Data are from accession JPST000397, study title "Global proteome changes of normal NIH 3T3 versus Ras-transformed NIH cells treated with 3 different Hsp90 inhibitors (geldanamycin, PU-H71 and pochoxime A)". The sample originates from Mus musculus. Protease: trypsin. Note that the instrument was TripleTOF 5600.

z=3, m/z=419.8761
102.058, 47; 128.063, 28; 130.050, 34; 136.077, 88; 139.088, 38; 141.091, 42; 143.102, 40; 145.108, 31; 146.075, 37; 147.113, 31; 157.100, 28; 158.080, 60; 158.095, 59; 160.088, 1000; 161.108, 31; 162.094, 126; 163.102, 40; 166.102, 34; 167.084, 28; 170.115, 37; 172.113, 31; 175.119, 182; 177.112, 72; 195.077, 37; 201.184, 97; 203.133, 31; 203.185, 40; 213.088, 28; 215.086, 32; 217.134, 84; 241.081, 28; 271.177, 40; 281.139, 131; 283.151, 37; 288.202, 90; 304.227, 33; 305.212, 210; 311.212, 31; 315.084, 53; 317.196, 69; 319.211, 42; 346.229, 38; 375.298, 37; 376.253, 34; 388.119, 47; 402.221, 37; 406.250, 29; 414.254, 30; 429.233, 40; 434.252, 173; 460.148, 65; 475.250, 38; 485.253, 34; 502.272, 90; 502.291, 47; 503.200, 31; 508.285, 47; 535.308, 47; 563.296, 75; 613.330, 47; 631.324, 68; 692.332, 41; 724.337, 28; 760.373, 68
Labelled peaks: 175.119 y1 +R, 288.202 y2 +I, 434.252 b1 +(+304.21)-E, 563.296 b2 +E, 692.332 b3 +E, 158.095 y1-NH3, 271.177 y2-NH3, 402.221 y3-NH3, 631.324 y5-CH4SO, 535.308 a2, 305.212 whole tag
Peptide matches:
* (+304.21)-EEEM(+15.99)MIR	leaning
* (+304.21)-EEEMM(+15.99)IR	doubtful